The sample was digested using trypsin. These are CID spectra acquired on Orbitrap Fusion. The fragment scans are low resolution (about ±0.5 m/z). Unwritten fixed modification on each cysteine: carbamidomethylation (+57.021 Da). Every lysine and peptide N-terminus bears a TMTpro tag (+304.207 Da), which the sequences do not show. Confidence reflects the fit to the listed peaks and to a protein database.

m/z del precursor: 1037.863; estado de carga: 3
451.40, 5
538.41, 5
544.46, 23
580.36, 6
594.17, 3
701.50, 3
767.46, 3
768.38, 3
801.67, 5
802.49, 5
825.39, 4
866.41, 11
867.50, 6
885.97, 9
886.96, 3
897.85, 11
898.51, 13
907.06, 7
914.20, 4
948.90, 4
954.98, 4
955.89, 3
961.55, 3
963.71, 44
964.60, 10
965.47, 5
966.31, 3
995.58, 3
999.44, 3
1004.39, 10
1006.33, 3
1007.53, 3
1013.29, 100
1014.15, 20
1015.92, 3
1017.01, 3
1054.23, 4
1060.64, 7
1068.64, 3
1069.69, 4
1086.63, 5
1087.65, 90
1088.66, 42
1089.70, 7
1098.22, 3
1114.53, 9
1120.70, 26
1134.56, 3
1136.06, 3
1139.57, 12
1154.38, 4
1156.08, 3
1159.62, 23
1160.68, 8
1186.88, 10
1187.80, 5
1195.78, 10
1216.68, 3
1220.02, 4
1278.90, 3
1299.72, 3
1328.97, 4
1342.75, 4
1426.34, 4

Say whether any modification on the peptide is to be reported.
Nope.

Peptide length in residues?
24 residues in total.

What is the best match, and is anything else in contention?
1) SYGGYEVVGGSSDSYLVPGMTYSK (prob. 99%)

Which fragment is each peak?
y_1 451.40; y_2 538.41; y_7++ 544.46; y_3 701.50; b_15-H2O++ 897.85; b_15++ 907.06; b_6 961.55; b_16++ 963.71; b_17++ 1013.29; b_7 1060.64; y_7-H2O 1069.69; y_7 1087.65; y_7 M+1 1088.66; b_8 1159.62; b_8 M+1 1160.68; y_8 1186.88; y_8 M+1 1187.80; b_9 1216.68; y_9 1299.72; b_11-H2O 1342.75

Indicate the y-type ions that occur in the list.
y1, y2, y3, y7, y8 and y9.

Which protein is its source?
Corneodesmosin (CDSN, Q15517), residues 292 to 315.

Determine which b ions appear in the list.
b6, b7, b8, b9, b15, b16 and b17.

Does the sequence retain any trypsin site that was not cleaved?
None.